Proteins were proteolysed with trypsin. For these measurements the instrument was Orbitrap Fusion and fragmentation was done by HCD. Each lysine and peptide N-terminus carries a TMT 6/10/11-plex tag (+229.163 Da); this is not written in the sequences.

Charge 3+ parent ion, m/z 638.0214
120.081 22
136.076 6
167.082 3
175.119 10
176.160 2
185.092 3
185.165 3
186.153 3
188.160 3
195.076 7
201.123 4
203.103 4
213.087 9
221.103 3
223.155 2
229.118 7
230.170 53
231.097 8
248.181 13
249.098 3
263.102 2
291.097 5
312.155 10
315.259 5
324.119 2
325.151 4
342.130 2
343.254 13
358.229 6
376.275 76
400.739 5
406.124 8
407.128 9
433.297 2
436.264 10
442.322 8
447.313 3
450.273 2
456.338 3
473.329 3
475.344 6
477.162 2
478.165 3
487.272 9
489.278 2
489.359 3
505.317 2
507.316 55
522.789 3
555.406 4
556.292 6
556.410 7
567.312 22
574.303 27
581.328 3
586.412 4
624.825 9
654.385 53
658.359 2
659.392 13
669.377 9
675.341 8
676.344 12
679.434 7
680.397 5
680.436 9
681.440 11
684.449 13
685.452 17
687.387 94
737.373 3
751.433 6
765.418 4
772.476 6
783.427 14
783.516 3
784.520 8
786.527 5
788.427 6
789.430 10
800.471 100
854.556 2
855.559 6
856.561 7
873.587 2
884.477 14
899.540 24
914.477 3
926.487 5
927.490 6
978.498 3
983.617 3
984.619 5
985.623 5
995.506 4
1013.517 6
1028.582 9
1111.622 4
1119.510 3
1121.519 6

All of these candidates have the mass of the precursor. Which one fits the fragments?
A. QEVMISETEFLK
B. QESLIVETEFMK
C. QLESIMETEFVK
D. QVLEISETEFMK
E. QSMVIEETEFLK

Candidate B: QESLIVETEFMK. The number of matched b and y ions is 4 for A, 13 for B, 5 for C, 9 for D and 3 for E.

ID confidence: almost certain, 99%
Fragment assignments:
120.081,imm(F)
201.123,int SL
203.103,int ET-CO
213.087,int ET-H2O
229.118,int VE
230.170,whole tag
231.097,int ET
358.229,b1
376.275,y1
487.272,b2
507.316,y2
556.292,b3-H2O
574.303,b3
654.385,y3
659.392,a4
669.377,b4-H2O
687.387,b4
765.418,y4-H2O
772.476,a5
783.427,y4
800.471,b5
884.477,y5
899.540,b6
995.506,y6-H2O
1013.517,y6
1028.582,b7
1111.622,b8-H2O